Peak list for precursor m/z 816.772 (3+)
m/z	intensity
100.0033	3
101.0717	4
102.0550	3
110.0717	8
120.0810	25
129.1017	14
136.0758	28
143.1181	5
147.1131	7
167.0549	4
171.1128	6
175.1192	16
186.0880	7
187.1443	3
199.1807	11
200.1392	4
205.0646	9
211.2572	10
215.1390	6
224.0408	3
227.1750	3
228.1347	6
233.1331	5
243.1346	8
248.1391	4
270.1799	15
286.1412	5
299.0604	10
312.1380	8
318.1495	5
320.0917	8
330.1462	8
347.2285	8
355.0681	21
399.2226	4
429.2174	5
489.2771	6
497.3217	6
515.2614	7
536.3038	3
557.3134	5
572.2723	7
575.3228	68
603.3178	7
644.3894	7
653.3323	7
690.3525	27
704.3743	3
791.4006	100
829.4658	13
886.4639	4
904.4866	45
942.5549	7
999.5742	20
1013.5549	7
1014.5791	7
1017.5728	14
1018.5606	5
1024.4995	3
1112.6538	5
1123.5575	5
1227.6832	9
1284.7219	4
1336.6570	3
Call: LRNLFGQLGIDGM[+15.9949]LITSNTNVR
Estimated confidence: very high
Next best: none
Mods: oxidation on M13
Calculated mass: 2447.2955 Da
Intensity explained: 58%
Backbone bonds with an ion: 15 of 21
Measured neutral mass: 2447.294 Da
Order not shown by the fragments: L1-L4, G6-Q7, T19-V21
Ions assigned: 175.1192 is y1; 489.2771 is y4; 603.3178 is y5; 690.3525 is y6; 791.4006 is y7; 904.4866 is y8; 1017.5728 is y9; 1336.6570 is y12; 497.3217 is b4; 644.3894 is b5; 829.4658 is b7; 942.5549 is b8; 999.5742 is b9; 1112.6538 is b10; 1227.6832 is b11; 1284.7219 is b12; 886.4639 is y8-H2O; 143.1181 is internal LG-CO; 171.1128 is internal LG; 186.0880 is internal GQ; 187.1443 is internal IT-CO; 199.1807 is internal LI-CO; 200.1392 is internal NL-CO; 205.0646 is internal GM[+15.9949]; 215.1390 is internal IT; 227.1750 is internal LI; 228.1347 is internal NL; 286.1412 is internal GID; 318.1495 is internal GM[+15.9949]L; 320.0917 is internal DGM[+15.9949]; 399.2226 is internal LGID; 101.0717 is imm. Q; 120.0810 is imm. F

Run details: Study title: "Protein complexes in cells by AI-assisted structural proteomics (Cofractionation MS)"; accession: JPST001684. Source organism: Bacillus subtilis subsp. subtilis str. 168. Conditions of this sample: strain: 168. Digestion: trypsin. Spectra from Q Exactive.